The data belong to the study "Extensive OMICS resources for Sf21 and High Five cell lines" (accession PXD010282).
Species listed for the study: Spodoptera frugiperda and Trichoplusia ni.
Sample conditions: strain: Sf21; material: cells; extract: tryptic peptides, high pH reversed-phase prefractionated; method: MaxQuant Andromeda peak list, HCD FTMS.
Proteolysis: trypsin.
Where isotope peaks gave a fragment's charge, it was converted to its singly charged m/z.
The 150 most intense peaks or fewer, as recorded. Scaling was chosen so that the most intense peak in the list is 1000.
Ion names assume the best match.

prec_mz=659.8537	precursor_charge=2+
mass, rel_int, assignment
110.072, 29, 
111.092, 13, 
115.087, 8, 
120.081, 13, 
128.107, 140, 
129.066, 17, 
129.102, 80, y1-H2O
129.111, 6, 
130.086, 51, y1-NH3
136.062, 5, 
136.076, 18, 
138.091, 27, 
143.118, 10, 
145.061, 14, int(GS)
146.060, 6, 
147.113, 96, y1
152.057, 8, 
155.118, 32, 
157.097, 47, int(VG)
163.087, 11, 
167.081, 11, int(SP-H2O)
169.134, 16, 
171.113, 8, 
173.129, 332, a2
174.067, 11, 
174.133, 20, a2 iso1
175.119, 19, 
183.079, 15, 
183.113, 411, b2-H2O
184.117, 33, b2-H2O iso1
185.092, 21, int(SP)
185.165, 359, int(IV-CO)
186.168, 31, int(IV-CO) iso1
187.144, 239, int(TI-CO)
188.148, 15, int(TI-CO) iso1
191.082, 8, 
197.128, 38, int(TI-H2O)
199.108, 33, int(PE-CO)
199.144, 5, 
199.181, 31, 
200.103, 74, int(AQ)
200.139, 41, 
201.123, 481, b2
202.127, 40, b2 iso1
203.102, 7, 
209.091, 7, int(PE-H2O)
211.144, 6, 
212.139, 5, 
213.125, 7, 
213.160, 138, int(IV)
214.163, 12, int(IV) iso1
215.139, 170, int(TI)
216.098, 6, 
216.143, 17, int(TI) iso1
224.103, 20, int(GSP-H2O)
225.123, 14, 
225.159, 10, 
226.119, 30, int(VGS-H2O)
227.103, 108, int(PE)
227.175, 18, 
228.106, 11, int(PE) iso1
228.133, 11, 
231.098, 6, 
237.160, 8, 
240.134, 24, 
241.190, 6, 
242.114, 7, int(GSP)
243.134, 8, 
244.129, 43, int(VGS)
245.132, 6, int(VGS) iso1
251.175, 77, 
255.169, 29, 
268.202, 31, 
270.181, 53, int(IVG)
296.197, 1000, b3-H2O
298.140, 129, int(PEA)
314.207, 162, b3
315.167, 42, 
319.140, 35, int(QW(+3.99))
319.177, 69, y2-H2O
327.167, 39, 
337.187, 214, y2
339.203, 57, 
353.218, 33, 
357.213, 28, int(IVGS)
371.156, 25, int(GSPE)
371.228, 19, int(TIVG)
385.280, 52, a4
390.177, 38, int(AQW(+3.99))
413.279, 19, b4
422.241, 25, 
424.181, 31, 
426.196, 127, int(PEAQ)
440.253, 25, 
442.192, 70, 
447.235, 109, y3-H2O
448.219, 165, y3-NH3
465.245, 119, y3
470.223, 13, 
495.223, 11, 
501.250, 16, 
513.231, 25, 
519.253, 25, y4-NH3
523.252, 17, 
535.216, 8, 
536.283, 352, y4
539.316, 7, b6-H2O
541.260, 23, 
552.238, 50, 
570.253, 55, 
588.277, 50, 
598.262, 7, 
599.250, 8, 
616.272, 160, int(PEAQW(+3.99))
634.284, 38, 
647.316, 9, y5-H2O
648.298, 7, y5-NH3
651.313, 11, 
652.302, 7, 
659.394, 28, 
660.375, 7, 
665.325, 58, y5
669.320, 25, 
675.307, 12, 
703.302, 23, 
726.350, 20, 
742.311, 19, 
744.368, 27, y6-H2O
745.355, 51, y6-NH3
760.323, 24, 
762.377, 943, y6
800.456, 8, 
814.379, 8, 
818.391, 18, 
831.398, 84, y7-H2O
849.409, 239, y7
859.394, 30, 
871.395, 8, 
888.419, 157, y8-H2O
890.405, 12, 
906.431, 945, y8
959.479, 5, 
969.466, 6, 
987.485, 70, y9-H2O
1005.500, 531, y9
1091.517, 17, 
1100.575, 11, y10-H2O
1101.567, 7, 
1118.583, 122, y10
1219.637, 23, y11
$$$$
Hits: {"VTIVGSPEAQW(+3.99)K": "90%"}
Chemical formula: C59H95N15O19
Error: -0.0 ppm